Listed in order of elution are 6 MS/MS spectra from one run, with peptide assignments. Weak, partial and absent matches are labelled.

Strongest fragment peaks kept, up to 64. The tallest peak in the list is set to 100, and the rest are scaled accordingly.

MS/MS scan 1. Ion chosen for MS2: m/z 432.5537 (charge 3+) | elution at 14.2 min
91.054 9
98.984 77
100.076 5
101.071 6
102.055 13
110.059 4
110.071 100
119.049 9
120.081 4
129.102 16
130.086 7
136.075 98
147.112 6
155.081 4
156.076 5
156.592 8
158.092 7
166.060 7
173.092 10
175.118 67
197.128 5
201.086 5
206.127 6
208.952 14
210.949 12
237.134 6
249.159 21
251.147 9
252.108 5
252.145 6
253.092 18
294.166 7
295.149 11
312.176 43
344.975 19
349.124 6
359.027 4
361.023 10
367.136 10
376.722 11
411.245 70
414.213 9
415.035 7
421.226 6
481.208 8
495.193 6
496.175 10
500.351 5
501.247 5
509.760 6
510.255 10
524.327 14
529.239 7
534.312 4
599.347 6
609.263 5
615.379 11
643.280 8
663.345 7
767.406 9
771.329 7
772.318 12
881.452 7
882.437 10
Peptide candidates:
  YLHDNQ(+0.98)IVHR, more likely than not
  YLHDN(+0.98)QIVHR, less likely
Too few site-determining ions to place the modification firmly.
Organism: Canis lupus
Fragment assignments, taking the likeliest candidate:
110.071  imm. H
136.075  imm. Y
156.592  y2(2+)
158.092  y1-NH3
175.118  y1
206.127  y3(2+)
237.134  int. VH
249.159  a2
251.147  int. LH
253.092  int. HD
294.166  y2-H2O
295.149  y2-NH3
312.176  y2
367.136  int. HDN
411.245  y3
414.213  b3
496.175  int. HDNQ(+0.98)
501.247  y8-H2O(2+)
510.255  y8(2+)
524.327  y4
529.239  b4
643.280  b5
767.406  y6
772.318  b6
882.437  y7

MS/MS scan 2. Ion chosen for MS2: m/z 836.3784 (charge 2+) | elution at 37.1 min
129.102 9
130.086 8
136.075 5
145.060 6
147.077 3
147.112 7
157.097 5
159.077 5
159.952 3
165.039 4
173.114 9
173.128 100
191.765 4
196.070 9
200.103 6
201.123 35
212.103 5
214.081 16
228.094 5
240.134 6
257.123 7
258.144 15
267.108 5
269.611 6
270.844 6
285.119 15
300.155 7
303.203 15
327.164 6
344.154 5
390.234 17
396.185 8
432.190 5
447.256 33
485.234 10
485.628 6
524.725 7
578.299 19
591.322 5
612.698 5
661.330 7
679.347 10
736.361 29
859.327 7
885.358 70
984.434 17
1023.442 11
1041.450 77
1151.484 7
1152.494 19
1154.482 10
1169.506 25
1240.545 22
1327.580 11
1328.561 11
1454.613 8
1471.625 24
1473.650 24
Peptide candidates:
  TVGSSAQGVC[+45.9877]GTMGSGVK, highly likely
Fragment assignments:
129.102  y1-H2O
130.086  y1-NH3
145.060  int. GS
147.112  y1
157.097  int. VG
159.077  int. SA
173.128  a2
200.103  int. AQ
201.123  b2
240.134  b3-H2O
257.123  int. AQG
258.144  b3
303.203  y3
327.164  b4-H2O
344.154  int. SAQG
390.234  y4
447.256  y5
485.234  b6-H2O
578.299  y6
661.330  y7-H2O
679.347  y7
736.361  y8
885.358  y9
984.434  y10
1023.442  y11-H2O
1041.450  y11
1151.484  y12-H2O
1152.494  y12-NH3
1169.506  y12
1240.545  y13
1327.580  y14
1454.613  y16-NH3
1471.625  y16

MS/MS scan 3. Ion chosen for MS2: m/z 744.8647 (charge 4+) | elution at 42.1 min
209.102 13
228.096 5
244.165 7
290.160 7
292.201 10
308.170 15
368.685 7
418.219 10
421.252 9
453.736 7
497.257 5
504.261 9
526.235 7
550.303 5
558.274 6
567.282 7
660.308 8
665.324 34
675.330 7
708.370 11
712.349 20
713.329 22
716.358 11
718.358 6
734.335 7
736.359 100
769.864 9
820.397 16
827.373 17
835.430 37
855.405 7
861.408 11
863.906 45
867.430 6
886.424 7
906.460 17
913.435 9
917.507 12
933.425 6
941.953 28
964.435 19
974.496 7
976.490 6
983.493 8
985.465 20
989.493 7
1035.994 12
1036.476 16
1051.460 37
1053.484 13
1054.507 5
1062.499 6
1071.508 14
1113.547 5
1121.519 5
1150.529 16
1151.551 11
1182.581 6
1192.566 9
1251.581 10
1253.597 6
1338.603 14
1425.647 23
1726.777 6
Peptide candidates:
  HAVIEDAVATSGVSTLSSTVSHDSQNAHR, almost certain
Elemental formula: C122H198N40O47
Error: -1.2 ppm
Explained intensity: 78%
Bonds covered: 23 of 28
Organism: Canis lupus
Residues whose order the peaks leave open: H1-A2, S24-Q25, N26-R29
Fragment assignments:
209.102  b2
290.160  b3-H2O
308.170  b3
368.685  b7(2+)
418.219  b8(2+)
421.252  b4
453.736  b9(2+)
497.257  y4
504.261  b10(2+)
526.235  y9(2+)
550.303  b5
567.282  b12-H2O(2+)
665.324  b6
708.370  a7
712.349  y6
713.329  y13(2+)
718.358  b7-H2O
736.359  b7
769.864  y14(2+)
820.397  y15(2+)
827.373  y7
835.430  b8
855.405  y16-NH3(2+)
863.906  y16(2+)
906.460  b9
913.435  y17(2+)
933.425  y18-NH3(2+)
941.953  y18(2+)
964.435  y8
985.465  y19(2+)
989.493  b10-H2O
1035.994  y20(2+)
1051.460  y9
1062.499  y21-H2O(2+)
1071.508  y21(2+)
1150.529  y10
1151.551  b12
1251.581  y11
1338.603  y12
1425.647  y13

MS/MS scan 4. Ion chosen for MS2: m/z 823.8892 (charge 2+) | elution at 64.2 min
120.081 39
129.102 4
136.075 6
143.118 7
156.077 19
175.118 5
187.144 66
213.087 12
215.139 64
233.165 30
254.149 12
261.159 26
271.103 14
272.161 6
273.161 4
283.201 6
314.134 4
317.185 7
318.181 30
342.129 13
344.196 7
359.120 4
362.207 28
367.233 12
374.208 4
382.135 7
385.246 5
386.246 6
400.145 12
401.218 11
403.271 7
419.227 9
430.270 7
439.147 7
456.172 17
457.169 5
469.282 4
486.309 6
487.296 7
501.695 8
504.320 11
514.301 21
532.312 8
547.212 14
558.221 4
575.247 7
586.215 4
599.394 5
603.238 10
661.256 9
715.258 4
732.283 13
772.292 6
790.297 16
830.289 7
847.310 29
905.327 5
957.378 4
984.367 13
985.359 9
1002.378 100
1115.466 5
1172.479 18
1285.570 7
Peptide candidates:
  TLFLGIPDENFEDH, almost certain
Elemental formula: C75H107N17O25
Error: +0.9 ppm
Explained intensity: 75%
Bonds covered: 12 of 13
Organism: Canis lupus
Residues whose order the peaks leave open: T1-L2
Fragment assignments:
120.081  imm. F
156.077  y1
187.144  a2
213.087  int. PD
215.139  b2
233.165  int. LF-CO
261.159  int. LF
271.103  y2
318.181  int. FLG
342.129  int. PDE
344.196  b3-H2O
359.120  int. DEN
362.207  b3
382.135  y3-H2O
400.145  y3
456.172  int. PDEN
501.695  y8(2+)
504.320  a5
514.301  b5-H2O
532.312  b5
547.212  y4
603.238  int. PDENF
661.256  y5
732.283  int. PDENFE
772.292  y6-H2O
790.297  y6
905.327  y7
984.367  y8-H2O
985.359  y8-NH3
1002.378  y8
1115.466  y9
1172.479  y10
1285.570  y11

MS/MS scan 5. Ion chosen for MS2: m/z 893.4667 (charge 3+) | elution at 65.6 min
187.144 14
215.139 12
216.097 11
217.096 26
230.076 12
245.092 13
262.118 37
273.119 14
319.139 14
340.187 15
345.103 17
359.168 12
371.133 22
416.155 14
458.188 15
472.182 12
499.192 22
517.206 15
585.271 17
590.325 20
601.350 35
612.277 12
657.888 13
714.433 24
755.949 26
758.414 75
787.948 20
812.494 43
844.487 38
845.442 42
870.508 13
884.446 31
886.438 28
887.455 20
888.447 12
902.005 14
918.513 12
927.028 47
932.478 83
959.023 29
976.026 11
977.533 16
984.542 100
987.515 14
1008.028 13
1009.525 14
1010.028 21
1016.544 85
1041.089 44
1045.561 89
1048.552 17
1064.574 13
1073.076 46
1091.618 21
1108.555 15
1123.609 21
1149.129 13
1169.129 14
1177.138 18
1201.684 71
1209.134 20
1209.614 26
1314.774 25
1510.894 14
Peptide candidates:
  YNANTIDNDIMLIK(+14.02)LSSPATLNSR, less likely
  YNANTID(+14.02)NDIMLIKLSSPATLNSR, less likely
  YNANTIDND(+14.02)IMLIKLSSPATLNSR, less likely
Too few site-determining ions to place the modification firmly.
Fragment assignments, taking the likeliest candidate:
345.103  int. DND
359.168  y3-NH3
458.188  int. IDND
590.325  y5
758.414  y7
845.442  y8
887.455  precursor-H2O(3+)
932.478  y9
1045.561  y10

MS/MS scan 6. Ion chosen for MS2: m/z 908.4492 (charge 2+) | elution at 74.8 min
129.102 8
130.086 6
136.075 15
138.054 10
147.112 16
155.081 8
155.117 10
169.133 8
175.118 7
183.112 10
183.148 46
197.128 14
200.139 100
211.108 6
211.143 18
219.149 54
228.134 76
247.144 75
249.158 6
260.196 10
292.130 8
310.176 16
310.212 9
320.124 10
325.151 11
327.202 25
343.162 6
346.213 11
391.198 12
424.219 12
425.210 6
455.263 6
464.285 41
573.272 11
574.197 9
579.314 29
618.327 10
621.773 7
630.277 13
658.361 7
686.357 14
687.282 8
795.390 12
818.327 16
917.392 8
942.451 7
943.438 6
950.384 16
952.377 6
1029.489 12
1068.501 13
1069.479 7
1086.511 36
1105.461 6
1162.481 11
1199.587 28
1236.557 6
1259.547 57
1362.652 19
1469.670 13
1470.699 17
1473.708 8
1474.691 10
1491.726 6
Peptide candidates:
  VFVPIPGSTVMLC[+45.9877]DYK selected as M+1, highly likely
Fragment assignments:
129.102  y1-H2O
130.086  y1-NH3
136.075  imm. Y
147.112  y1
219.149  a2
247.144  b2
310.176  y2
310.212  int. VPI
343.162  int. PGST
346.213  b3
425.210  y3
573.272  int. PGSTVM
574.197  y4
621.773  y11-NH3(2+)
630.277  y11(2+)
687.282  y5
818.327  y6
917.392  y7
1105.461  y9
1162.481  y10
1259.547  y11
1469.670  y13

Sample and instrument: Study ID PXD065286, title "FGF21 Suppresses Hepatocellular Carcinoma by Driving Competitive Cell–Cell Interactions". The material is from Canis lupus familiaris. Sample details: strain: MDCK; material: cells; genotype: FLAG-tagged ASK1 stable expression with tetracycline-inducible Scrib shRNA; extract: biotin switch, anti-FLAG immunoprecipitation of ASK1, trypsin digest. Digestion was done with trypsin. The measurements were made on Q Exactive.